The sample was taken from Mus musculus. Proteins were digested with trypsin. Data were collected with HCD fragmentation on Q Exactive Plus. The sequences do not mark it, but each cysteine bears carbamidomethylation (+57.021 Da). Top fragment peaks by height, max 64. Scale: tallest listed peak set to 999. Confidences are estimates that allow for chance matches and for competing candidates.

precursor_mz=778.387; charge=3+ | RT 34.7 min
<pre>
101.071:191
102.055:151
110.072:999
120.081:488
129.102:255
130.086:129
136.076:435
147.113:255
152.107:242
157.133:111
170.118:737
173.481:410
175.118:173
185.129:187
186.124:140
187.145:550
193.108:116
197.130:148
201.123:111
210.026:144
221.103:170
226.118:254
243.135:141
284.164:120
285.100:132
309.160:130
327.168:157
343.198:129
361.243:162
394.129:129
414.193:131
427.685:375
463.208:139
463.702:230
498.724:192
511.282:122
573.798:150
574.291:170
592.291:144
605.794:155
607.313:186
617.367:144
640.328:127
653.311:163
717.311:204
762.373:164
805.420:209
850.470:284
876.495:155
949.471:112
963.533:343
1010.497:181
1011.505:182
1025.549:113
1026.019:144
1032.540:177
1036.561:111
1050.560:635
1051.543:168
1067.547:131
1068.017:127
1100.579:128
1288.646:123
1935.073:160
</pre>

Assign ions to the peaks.
* 147.113 = y(1)
* 361.243 = y(3)
* 1010.497 = y(9)
* 285.100 = b(2)
* 717.311 = b(6)
* 427.685 = b(7)++
* 463.208 = b(8)++
* 498.724 = b(9)++
* 605.794 = b(10)++
* 762.373 = b(13)++
* 129.102 = y(1)-H2O
* 130.086 = y(1)-NH3
* 221.103 = b(2)-CH4SO
* 653.311 = b(11)-H2O++
* 102.055 = imm(E)
* 110.072 = imm(H)
* 120.081 = imm(F)
* 1011.505 = y(9) 13C

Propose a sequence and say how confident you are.
* HM[Oxidation]GLFDHAAK[hydroxyisobutyryl]IEAACFATIK (90%)